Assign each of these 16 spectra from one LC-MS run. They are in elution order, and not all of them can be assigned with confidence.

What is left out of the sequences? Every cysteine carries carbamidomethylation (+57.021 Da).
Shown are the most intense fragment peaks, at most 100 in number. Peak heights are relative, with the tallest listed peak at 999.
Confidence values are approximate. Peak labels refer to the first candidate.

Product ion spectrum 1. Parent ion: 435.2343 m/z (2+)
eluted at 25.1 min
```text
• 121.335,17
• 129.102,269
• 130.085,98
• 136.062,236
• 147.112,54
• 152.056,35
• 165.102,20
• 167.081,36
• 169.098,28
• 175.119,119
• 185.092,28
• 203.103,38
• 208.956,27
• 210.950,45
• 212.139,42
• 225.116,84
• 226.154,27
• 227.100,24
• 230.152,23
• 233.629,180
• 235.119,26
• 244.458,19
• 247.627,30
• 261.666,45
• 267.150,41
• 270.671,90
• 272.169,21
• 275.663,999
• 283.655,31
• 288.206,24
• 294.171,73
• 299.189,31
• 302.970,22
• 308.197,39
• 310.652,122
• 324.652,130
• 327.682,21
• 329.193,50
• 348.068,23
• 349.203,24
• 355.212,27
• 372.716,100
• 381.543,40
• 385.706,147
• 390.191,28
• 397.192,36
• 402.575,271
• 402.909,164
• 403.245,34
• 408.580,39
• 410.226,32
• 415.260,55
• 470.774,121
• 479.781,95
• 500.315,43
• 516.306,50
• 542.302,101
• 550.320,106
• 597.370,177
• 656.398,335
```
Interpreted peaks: -
Interpretation: unknown
Measured neutral mass: 868.454 Da

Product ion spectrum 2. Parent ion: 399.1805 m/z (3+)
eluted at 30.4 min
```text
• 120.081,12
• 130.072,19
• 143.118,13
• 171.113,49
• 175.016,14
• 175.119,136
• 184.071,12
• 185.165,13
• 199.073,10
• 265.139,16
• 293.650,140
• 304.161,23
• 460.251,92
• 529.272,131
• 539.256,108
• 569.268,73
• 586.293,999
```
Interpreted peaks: 175.119 (y1+), 265.139 (y5++), 293.650 (y6++), 529.272 (y5+), 569.268 (y6-NH3+), 586.293 (y6+)
Interpretation: GM(+15.99)PGHNGEAGPR
How sure: unlikely
Measured neutral mass: 1194.520 Da

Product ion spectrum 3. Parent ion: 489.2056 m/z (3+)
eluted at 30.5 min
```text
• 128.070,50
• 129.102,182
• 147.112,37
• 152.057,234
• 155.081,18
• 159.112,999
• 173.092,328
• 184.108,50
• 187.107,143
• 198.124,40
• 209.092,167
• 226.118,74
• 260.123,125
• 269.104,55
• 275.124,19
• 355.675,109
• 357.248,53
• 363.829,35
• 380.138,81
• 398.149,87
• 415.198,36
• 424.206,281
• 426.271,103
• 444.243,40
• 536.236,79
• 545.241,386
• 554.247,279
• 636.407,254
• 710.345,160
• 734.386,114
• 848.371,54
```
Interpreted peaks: -
Interpretation: unassigned
Measured neutral mass: 1464.595 Da

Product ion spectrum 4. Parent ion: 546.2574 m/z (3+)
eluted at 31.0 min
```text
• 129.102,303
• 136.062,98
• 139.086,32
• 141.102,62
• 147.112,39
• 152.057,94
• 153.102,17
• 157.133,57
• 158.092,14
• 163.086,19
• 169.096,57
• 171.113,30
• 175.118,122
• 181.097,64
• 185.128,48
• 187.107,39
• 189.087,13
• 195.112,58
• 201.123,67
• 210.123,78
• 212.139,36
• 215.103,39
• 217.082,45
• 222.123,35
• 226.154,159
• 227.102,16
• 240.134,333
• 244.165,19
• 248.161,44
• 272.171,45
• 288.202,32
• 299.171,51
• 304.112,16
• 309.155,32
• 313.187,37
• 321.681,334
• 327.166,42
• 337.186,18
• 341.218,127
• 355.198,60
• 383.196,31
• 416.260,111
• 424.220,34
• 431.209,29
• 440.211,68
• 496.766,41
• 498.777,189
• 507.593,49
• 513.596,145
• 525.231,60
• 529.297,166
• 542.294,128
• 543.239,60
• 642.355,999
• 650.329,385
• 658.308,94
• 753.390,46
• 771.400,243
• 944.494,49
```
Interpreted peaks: 158.092 (y1-NH3+), 175.118 (y1+), 189.087 (int. SE-CO), 217.082 (int. SE), 226.154 (int. PK), 227.102 (int. EP), 240.134 (b2-H3PO4+), 288.202 (y2+), 304.112 (int. SES), 313.187 (int. SPK), 321.681 (y5++), 327.166 (b3-H3PO4+), 337.186 (int. PKE-H2O), 355.198 (int. PKE), 416.260 (y3+), 498.777 (y8++), 513.596 (p-H3PO4+++), 542.294 (y9++), 543.239 (b5-H3PO4+), 642.355 (y5+), 650.329 (y11++), 753.390 (y6-H2O+), 771.400 (y6+)
Interpretation: (+42.01)-S(+79.97)KSESPKEPEQLR
How sure: probable
PTMs: acetylation on the N-terminus and phosphorylation on S1
Chemical formula: C65H110N19O28P
Matched intensity: 62%
Measured neutral mass: 1635.750 Da

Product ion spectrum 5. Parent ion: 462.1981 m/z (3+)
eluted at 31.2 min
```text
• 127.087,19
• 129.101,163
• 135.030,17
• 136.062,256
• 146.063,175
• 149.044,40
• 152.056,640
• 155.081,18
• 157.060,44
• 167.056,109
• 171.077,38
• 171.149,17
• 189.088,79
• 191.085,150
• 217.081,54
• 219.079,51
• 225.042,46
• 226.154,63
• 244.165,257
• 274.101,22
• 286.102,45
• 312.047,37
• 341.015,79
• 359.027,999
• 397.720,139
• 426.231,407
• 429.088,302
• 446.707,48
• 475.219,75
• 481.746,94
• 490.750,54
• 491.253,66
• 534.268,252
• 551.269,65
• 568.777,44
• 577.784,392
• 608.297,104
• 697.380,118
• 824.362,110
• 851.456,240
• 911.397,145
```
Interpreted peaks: 129.101 (y1-H2O+), 191.085 (a2+), 219.079 (b2+), 226.154 (y2-H2O+), 244.165 (y2+), 274.101 (int. SEG), 397.720 (y7-H3PO4++), 426.231 (y8-H3PO4++), 446.707 (y7++), 475.219 (y8++), 490.750 (y9-H3PO4++), 491.253 (y9-H3PO4++ iso1), 534.268 (y10-H3PO4++), 577.784 (y11-H3PO4++), 697.380 (y6-H3PO4+), 824.362 (b8-H2O+), 851.456 (y8-H3PO4+)
Interpretation: MSSEGPPRMS(+79.97)PK selected as M+1
How sure: probable
PTMs: phosphorylation on S10
Chemical formula: C53H91N16O21PS2
Matched intensity: 43%
Measured neutral mass: 1383.572 Da (M+1 peak)

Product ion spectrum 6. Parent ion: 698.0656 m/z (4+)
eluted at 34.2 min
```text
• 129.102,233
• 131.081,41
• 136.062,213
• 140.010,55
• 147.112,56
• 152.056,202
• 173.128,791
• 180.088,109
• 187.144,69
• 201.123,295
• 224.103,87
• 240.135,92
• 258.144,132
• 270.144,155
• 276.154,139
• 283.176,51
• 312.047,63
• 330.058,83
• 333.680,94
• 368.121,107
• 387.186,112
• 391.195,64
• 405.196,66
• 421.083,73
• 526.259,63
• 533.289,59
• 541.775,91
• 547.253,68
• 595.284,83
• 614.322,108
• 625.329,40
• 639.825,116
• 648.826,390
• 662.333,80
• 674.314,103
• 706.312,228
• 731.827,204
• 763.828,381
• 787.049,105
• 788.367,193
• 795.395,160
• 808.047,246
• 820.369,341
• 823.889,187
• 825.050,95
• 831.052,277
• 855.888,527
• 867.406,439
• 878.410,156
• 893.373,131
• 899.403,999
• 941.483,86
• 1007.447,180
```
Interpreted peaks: -
Interpretation: unassigned
Measured neutral mass: 2788.233 Da

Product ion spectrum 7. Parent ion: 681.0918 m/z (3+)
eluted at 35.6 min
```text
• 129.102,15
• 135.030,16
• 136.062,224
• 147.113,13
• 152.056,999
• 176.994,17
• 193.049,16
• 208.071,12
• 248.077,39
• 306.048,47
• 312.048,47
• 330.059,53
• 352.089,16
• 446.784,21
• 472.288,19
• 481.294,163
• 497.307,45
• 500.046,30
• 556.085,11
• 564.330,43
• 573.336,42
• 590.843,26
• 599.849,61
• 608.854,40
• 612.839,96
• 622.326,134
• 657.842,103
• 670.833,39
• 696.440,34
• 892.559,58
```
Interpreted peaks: -
Interpretation: no confident match
Measured neutral mass: 2040.254 Da

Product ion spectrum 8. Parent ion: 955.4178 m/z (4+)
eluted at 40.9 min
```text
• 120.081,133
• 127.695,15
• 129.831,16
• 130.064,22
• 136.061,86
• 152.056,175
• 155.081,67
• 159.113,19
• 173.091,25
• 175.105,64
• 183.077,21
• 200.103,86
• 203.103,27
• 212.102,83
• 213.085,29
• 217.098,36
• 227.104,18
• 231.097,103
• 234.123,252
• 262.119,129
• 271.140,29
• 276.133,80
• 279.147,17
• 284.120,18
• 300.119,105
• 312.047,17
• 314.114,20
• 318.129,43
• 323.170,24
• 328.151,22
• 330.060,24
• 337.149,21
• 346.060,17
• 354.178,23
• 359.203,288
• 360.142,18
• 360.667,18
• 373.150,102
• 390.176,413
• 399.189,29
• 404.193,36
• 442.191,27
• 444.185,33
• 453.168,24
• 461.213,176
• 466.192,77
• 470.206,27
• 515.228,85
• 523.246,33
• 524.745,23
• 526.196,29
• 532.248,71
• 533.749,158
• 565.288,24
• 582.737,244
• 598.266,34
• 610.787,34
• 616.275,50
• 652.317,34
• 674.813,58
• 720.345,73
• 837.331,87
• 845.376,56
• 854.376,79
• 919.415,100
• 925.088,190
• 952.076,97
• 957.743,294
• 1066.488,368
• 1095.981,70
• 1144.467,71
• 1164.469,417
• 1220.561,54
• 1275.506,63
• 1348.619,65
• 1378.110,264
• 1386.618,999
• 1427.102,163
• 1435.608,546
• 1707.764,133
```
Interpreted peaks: 120.081 (imm. F), 155.081 (int. AT-H2O), 173.091 (int. AT), 200.103 (int. QA), 203.103 (int. TE-CO), 212.102 (int. PN), 213.085 (int. TE-H2O), 227.104 (int. EP), 231.097 (int. TE), 234.123 (a2+), 262.119 (b2+), 271.140 (int. QAA), 276.133 (int. FQ), 300.119 (int. TES-H2O), 318.129 (int. TES), 328.151 (int. PET), 359.203 (y3+), 360.142 (int. TEE), 373.150 (b3-NH3+), 390.176 (b3+), 444.185 (b4-NH3+), 461.213 (b4+), 515.228 (b5-NH3+), 526.196 (y4+), 532.248 (b5+), 533.749 (y10-H3PO4++), 565.288 (y5-H3PO4+), 582.737 (y10++), 598.266 (y11-H3PO4++), 616.275 (b6-NH3+), 652.317 (y6-H3PO4+), 837.331 (y7+), 957.743 (y26+++), 1066.488 (y10-H3PO4+), 1095.981 (y20-H3PO4++), 1164.469 (y10+), 1275.506 (y11-H2O+), 1427.102 (y26-H2O++)
Interpretation: NFQAATESVPNSGNIHNGSLEQTEEPETSSHS(+79.97)PSR
How sure: probable
PTMs: phosphorylation on S32
Chemical formula: C153H237N48O65P
Matched intensity: 54%
Measured neutral mass: 3817.642 Da

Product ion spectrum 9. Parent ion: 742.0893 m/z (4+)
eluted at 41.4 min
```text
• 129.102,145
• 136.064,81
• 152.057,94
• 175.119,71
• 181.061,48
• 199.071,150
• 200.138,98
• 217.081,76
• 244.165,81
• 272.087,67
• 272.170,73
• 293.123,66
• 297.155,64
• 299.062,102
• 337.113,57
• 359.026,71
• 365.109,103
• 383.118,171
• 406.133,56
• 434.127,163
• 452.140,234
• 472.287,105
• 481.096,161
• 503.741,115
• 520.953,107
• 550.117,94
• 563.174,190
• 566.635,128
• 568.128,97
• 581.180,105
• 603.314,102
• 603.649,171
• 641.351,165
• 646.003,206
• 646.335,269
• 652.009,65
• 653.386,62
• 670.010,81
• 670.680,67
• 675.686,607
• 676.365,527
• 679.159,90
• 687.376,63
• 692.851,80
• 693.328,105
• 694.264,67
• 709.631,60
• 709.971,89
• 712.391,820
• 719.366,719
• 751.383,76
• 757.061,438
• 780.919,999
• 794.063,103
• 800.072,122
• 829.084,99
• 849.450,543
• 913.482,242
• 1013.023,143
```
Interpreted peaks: 175.119 (y1+), 181.061 (b2-H2O+), 199.071 (b2+), 217.081 (int. SE), 272.170 (y2+), 297.155 (int. AAGP), 383.118 (b4-H3PO4+), 481.096 (b4+), 520.953 (y17+++), 550.117 (b5-H2O+), 566.635 (y18+++), 568.128 (b5+), 641.351 (y14++), 652.009 (y20+++), 653.386 (y6+), 675.686 (y21+++), 679.159 (b6-H2O+), 712.391 (y16++), 719.366 (y22+++), 757.061 (y23+++), 780.919 (y17++), 800.072 (y24+++), 829.084 (y25+++), 849.450 (y18++), 913.482 (y19++), 1013.023 (y21++)
Interpretation: (-17.03)-QSS(+79.97)DSELMAQQHHAASAGLASAAGPARPR
How sure: probable
Runners-up: (-17.03)-QS(+79.97)SDSELMAQQHHAASAGLASAAGPARPR (unlikely)
PTMs: cyclisation to pyroglutamate on the N-terminus and phosphorylation on S3
Chemical formula: C118H190N41O45PS
Matched intensity: 61%
Measured neutral mass: 2964.328 Da

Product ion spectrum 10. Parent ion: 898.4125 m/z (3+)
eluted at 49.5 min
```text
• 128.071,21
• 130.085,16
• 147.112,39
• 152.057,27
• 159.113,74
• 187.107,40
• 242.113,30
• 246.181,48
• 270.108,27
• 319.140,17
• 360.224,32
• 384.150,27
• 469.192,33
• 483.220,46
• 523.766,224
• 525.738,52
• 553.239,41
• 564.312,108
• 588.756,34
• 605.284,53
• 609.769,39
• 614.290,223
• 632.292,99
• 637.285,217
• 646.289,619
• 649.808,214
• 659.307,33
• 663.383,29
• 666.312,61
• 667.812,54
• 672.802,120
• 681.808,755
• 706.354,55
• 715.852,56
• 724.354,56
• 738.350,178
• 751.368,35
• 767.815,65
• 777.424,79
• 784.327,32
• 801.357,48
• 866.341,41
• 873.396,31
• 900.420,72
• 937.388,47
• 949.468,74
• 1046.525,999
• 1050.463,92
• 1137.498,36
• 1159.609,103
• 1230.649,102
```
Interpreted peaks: -
Interpretation: no reliable match
Measured neutral mass: 2692.216 Da

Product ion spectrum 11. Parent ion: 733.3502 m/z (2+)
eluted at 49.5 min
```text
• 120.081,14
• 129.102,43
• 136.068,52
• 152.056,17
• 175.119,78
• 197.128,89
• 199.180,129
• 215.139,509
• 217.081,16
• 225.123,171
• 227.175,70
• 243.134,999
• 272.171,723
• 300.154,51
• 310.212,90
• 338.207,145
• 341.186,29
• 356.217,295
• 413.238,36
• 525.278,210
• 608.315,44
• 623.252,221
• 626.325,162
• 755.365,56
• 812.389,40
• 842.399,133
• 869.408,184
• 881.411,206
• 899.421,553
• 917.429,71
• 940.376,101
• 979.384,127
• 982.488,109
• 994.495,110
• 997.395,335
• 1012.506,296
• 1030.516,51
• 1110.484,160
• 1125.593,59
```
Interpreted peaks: 175.119 (y1+), 199.180 (int. LI-CO), 215.139 (a2+), 217.081 (int. SE), 225.123 (b2-H2O+), 227.175 (int. LI), 243.134 (b2+), 272.171 (y2+), 338.207 (b3-H2O+), 356.217 (b3+), 525.278 (y5-H3PO4+), 623.252 (y5+), 626.325 (y6-H3PO4+), 755.365 (y7-H3PO4+), 842.399 (y8-H3PO4+), 899.421 (y9-H3PO4+), 940.376 (y8+), 979.384 (y9-H2O+), 997.395 (y9+), 1012.506 (y10-H3PO4+), 1110.484 (y10+), 1125.593 (y11-H3PO4+)
Interpretation: ELILGSETPSS(+79.97)PR
How sure: probable
PTMs: phosphorylation on S11
Chemical formula: C59H101N16O25P
Matched intensity: 82%
Measured neutral mass: 1464.686 Da

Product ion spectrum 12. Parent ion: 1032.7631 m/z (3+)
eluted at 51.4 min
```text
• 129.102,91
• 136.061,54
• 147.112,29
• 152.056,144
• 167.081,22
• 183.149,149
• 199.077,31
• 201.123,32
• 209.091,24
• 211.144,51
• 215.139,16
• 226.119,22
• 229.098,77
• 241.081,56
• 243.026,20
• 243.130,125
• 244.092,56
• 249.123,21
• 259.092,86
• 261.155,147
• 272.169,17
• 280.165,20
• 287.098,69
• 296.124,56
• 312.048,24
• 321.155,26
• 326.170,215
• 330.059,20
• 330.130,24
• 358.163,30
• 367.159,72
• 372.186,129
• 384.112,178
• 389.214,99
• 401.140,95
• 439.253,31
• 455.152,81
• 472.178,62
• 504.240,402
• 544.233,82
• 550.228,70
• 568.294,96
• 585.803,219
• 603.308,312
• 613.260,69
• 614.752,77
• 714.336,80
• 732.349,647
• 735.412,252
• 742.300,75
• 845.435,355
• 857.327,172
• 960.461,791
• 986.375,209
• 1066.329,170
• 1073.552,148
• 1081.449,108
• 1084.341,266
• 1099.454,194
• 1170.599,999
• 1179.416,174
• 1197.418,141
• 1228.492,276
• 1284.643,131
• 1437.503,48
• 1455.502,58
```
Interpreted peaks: -
Interpretation: no peptide assigned
Measured neutral mass: 3095.267 Da

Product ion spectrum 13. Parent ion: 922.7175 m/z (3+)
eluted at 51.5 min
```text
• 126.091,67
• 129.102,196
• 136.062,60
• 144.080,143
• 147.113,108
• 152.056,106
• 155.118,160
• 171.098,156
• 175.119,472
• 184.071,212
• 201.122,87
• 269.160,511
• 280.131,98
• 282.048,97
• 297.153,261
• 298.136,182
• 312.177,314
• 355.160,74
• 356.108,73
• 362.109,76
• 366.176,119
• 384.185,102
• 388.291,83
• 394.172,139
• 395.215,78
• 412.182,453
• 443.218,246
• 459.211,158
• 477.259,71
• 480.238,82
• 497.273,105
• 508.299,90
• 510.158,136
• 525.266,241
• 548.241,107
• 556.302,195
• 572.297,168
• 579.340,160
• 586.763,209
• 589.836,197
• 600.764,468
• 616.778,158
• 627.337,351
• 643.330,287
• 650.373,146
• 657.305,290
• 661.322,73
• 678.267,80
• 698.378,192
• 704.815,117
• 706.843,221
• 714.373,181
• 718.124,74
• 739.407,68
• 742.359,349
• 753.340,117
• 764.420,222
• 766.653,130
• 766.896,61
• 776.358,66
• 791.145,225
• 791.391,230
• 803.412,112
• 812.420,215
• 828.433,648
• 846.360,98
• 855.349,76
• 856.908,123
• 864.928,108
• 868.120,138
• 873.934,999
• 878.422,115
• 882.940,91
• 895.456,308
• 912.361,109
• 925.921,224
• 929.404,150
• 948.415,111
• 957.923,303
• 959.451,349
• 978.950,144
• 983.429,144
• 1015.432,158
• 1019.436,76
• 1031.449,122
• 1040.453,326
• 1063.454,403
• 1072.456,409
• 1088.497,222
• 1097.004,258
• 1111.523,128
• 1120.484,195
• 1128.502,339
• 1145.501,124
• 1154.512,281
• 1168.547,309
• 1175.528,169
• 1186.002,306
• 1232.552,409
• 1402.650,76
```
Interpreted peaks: 175.119 (y1+), 184.071 (b3-H3PO4+), 282.048 (b3+), 297.153 (b4-H3PO4+), 312.177 (y2+), 412.182 (b5-H3PO4+), 443.218 (y3+), 510.158 (b5+), 525.266 (b6-H3PO4+), 556.302 (y4+), 616.778 (y11++), 627.337 (y5+), 698.378 (y6+), 812.420 (y7+), 895.456 (y8-CH4SO+), 925.921 (y18-CH4SO++), 929.404 (y17++), 948.415 (b10-H3PO4+), 957.923 (y18++), 959.451 (y8+), 983.429 (y19-CH4SO++), 1015.432 (y19++), 1040.453 (y20-CH4SO++), 1063.454 (y20-H2O++), 1072.456 (y20++), 1088.497 (y9+), 1111.523 (y10-CH4SO+), 1120.484 (y21-NH3++), 1168.547 (y11-CH4SO+), 1175.528 (y10+), 1232.552 (y11+), 1402.650 (y13+)
Interpretation: GGS(+79.97)LDINDGHCGTGLGSEM(+15.99)NAALMHR
How sure: confident
PTMs: phosphorylation on S3 and oxidation on M19
Chemical formula: C106H173N36O43PS3
Matched intensity: 41%
Measured neutral mass: 2765.131 Da

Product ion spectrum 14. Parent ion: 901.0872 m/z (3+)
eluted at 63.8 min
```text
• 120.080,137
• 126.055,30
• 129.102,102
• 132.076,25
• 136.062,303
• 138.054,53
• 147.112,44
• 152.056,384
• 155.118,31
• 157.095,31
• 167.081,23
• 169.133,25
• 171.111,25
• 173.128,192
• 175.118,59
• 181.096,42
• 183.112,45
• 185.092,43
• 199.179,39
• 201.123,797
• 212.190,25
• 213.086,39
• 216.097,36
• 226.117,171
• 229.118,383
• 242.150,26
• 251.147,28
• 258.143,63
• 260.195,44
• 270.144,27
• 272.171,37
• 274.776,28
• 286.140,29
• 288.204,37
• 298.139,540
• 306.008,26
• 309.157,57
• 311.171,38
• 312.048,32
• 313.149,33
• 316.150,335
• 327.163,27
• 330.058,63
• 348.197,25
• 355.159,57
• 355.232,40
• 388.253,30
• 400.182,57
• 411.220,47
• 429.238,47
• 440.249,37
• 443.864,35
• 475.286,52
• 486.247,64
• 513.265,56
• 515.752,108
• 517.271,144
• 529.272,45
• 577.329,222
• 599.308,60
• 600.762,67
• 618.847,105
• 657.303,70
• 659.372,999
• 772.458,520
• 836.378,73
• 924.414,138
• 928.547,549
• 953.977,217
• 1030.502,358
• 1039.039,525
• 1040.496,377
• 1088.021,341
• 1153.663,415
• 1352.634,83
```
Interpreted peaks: 129.102 (y1-H2O+), 147.112 (y1+), 157.095 (int. GV), 167.081 (int. PS-H2O), 171.111 (int. LG), 185.092 (int. PS), 201.123 (a2+), 216.097 (int. TN), 226.117 (int. PQ), 229.118 (b2+), 242.150 (int. QL), 258.143 (int. SLG), 260.195 (y2+), 286.140 (int. GLD), 298.139 (b3-H2O+), 316.150 (b3+), 388.253 (y3+), 400.182 (int. PSSQ), 411.220 (b4-H2O+), 429.238 (b4+), 475.286 (y4+), 486.247 (b5+), 513.265 (int. PSSQL), 577.329 (y11++), 618.847 (y12-H3PO4++), 659.372 (y6+), 772.458 (y7+), 928.547 (y9+), 1088.021 (y20-H3PO4++), 1153.663 (y11+)
Interpretation: DLSLGLDDS(+79.97)RTNT(+79.97)PQGVLPSSQLK
How sure: likely
Runners-up: DLSLGLDDSRT(+79.97)NT(+79.97)PQGVLPSSQLK (unlikely)
Measured neutral mass: 2700.240 Da

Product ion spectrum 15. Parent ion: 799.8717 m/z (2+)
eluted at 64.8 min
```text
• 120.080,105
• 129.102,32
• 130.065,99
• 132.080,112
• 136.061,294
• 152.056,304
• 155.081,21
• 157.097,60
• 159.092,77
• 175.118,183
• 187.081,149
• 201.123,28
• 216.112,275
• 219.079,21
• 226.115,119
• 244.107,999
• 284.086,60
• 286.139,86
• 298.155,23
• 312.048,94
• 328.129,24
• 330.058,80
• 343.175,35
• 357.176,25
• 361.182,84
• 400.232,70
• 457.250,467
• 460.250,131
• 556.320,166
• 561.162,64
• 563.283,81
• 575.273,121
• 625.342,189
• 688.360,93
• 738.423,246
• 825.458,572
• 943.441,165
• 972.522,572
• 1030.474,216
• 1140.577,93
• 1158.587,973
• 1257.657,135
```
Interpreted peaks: 120.080 (imm. F), 129.102 (int. VG-CO), 155.081 (int. GP), 157.097 (int. VG), 159.092 (imm. W), 175.118 (y1+), 201.123 (int. SL), 216.112 (a2+), 244.107 (b2+), 286.139 (int. VGE), 343.175 (b3+), 400.232 (y3+), 457.250 (y4+), 556.320 (y5+), 625.342 (y6-H3PO4+), 738.423 (y7-H3PO4+), 825.458 (y8-H3PO4+), 972.522 (y9-H3PO4+), 1158.587 (y11-H3PO4+), 1257.657 (y12-H3PO4+)
Interpretation: GWVGEFSLS(+79.97)VGPQR
How sure: confident
PTMs: phosphorylation on S9
Chemical formula: C69H104N19O23P
Matched intensity: 68%
Measured neutral mass: 1597.729 Da

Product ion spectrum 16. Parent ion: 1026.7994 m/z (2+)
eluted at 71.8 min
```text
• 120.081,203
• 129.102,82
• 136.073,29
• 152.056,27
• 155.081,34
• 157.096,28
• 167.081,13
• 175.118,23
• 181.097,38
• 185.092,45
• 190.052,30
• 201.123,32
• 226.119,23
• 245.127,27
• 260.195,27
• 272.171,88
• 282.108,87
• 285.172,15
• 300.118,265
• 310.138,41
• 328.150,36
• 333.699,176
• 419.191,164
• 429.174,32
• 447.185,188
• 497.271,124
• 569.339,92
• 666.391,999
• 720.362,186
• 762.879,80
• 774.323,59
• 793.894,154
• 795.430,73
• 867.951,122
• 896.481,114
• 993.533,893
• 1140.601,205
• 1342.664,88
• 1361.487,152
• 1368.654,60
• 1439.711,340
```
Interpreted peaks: -
Interpretation: no confident match
Measured neutral mass: 2051.584 Da

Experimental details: Sample origin: Homo sapiens. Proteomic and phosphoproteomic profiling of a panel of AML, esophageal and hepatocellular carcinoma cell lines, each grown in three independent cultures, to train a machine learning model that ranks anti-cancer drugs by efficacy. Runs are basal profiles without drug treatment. The sample: material: cancer cell line. Proteins were subjected to digestion with trypsin. MS/MS acquired on Q Exactive Plus.